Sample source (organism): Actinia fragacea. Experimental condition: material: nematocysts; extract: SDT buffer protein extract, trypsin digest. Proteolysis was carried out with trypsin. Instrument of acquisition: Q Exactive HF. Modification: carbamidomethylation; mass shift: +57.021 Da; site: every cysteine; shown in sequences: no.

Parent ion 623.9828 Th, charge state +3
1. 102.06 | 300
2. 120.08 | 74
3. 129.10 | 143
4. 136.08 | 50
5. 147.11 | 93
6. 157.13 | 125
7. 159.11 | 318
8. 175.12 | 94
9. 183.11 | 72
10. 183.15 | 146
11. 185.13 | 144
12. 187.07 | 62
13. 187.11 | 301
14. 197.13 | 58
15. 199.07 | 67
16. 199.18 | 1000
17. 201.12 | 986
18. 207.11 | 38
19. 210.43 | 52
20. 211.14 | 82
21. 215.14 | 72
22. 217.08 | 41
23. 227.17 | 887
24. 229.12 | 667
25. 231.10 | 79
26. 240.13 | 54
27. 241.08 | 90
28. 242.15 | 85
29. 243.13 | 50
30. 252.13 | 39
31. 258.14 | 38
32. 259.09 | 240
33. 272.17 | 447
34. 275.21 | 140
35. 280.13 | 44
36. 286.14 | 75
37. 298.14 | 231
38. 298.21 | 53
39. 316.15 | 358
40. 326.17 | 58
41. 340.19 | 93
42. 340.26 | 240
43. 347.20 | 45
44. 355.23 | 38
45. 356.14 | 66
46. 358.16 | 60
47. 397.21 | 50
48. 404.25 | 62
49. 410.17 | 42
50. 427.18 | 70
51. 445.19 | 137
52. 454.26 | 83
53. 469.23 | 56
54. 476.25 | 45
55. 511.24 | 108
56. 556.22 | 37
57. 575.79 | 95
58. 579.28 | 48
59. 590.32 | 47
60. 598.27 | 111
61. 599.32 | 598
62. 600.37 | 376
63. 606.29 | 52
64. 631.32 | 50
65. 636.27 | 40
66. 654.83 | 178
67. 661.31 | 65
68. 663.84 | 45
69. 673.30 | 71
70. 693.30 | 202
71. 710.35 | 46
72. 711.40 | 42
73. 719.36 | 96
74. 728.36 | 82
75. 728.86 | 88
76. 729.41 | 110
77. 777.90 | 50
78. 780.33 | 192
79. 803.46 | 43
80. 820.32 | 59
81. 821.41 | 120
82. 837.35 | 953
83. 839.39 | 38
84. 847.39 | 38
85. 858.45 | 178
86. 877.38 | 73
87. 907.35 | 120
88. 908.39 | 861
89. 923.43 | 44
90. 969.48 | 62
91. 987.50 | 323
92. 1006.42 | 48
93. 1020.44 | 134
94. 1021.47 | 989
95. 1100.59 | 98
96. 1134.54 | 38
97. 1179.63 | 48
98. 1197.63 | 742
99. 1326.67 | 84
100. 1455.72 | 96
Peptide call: VESVEEPIEEEPVEKK
Certainty: 99%
Chemical formula: C81H132N18O32
Calculated mass: 1868.9255 Da
Explained intensity: 42%
Cleavages seen: 13 of 15
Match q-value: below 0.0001
Protein: Endoplasmin-like (LOC116304863, A0A6P8IX34)
Residues: 294-309
Measured neutral mass: 1868.927 Da
Residues whose order the peaks leave open: V1-E2, P12-V13
Assignments: 102.06 = immonium E, 129.10 = y1-H2O, 147.11 = y1, 201.12 = a2, 229.12 = b2, 275.21 = y2, 298.14 = b3-H2O, 316.15 = b3, 326.17 = int EPV, 340.19 = int EPI, 356.14 = int EEP, 358.16 = int VEE, 397.21 = b4-H2O, 404.25 = y3, 445.19 = int ESVE, 454.26 = int PVEK, 469.23 = int EEPI, 590.32 = y10-H2O^2+, 598.27 = int PIEEE, 599.32 = y10^2+, 600.37 = y5, 654.83 = y11-H2O^2+, 663.84 = y11^2+, 673.30 = b6, 711.40 = y6-H2O, 719.36 = y12-H2O^2+, 728.36 = y12^2+, 728.86 = y12^2+ M+1, 729.41 = y6, 777.90 = y13^2+, 821.41 = y14^2+, 858.45 = y7, 969.48 = y8-H2O, 987.50 = y8, 1100.59 = y9, 1179.63 = y10-H2O, 1197.63 = y10, 1326.67 = y11, 1455.72 = y12